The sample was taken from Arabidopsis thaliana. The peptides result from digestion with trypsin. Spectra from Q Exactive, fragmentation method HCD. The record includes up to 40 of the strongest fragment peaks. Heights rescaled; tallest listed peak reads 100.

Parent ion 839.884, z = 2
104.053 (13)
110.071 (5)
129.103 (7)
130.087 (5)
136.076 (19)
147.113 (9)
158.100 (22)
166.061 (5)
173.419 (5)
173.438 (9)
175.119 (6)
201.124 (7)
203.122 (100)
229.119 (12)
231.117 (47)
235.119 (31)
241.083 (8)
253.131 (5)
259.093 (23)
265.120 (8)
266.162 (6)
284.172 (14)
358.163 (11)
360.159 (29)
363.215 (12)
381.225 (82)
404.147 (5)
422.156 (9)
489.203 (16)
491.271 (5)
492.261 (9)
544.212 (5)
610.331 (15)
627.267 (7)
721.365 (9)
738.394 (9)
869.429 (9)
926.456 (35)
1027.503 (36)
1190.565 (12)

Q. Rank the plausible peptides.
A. MVEEYTGMQTQPHK - 99%

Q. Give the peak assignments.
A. {"203.122": "a2", "381.225": "y3", "231.117": "b2", "1027.503": "y9", "926.456": "y8", "235.119": "int(PH)", "360.159": "b3", "259.093": "int(EE)", "136.076": "imm Y", "489.203": "b4", "610.331": "y5", "284.172": "y2", "104.053": "imm M", "1190.565": "y10", "229.119": "int(VE)", "363.215": "y3-18", "358.163": "int(VEE)", "422.156": "int(EEY)", "738.394": "y6", "869.429": "y7", "147.113": "y1", "492.261": "y4-17", "721.365": "y6-17", "241.083": "int(EE-18)", "265.120": "int(YT)", "201.124": "int(VE-28)", "129.103": "y1-18", "266.162": "y2-18", "404.147": "int(EEY-18)", "130.087": "y1-17", "491.271": "y4-18", "110.071": "imm H"}